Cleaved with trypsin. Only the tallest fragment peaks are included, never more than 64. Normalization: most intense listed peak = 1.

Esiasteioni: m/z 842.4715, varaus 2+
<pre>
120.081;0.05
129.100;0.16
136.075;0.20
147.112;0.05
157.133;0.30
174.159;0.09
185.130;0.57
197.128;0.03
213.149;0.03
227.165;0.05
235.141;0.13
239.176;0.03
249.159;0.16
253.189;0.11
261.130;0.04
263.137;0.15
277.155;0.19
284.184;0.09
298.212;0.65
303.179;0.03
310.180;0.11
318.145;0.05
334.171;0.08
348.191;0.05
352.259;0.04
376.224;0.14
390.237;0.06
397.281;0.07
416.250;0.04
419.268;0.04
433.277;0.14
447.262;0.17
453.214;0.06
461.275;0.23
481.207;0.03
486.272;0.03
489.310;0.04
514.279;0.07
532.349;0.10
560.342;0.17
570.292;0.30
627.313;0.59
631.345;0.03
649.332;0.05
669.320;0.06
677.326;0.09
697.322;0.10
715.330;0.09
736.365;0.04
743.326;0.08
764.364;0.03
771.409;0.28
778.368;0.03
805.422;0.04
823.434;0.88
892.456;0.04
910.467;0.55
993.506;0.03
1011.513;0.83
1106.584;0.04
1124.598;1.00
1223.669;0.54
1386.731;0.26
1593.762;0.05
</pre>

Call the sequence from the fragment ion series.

Precursor: m/z 842.4715; charge: 2+; neutral mass: 1682.928 Da.

y ions read from the C-terminal end; the starting point is water plus a proton (19.018):
y1 147.112: +128.094 = K
y2 310.180: +163.068 = Y
y4 570.292: +260.112 = a gap that fits L/I + M(+15.99), or P + Y (order open)
y5 627.313: +57.021 = G
y7 823.434: +196.121 = a gap that fits P + V (order open)
y8 910.467: +87.033 = S
y9 1011.513: +101.046 = T
y10 1124.598: +113.085 = L/I
y11 1223.669: +99.071 = V
y12 1386.731: +163.062 = Y
How far from the last y ion to MH+? 297.20 = an unassigned stretch

Here is the b series, read from the N-terminus and starting from a proton (1.007):
b2 185.130: +184.123 = a gap that fits A + L/I (order open)
b3 298.212: +113.082 = L/I
b4 461.275: +163.063 = Y
b5 560.342: +99.067 = V

So far the sequence reads [184.123]LYVLTS[196.121]G[260.112]YK, with masses in place of the unread parts. L = Leu or Ile.

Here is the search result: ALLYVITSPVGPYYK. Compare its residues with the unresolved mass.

Gap 184.123 -> AL (184.121)
Gap 196.121 -> PV (196.121)
Gap 260.112 -> PY (260.116)
The whole peptide comes to 1682.928 Da, against 1682.928 measured.

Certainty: 0.99
Ion assignments: 147.11: y1, 310.18: y2, 570.29: y4, 627.31: y5, 823.43: y7, 910.47: y8, 1011.51: y9, 1124.60: y10, 1223.67: y11, 1386.73: y12, 185.13: b2, 298.21: b3, 461.28: b4, 560.34: b5, 892.46: y8-H2O, 993.51: y9-H2O, 1106.58: y10-H2O, 157.13: a2, 532.35: a5, 197.13: int(PV), 249.16: int(LY-CO), 263.14: int(YV), 277.16: int(LY), 318.15: int(GPY), 376.22: int(LYV), 390.24: int(LLY), 481.21: int(GPYY), 489.31: int(LLYV), 677.33: int(PVGPYY), 136.08: immonium Y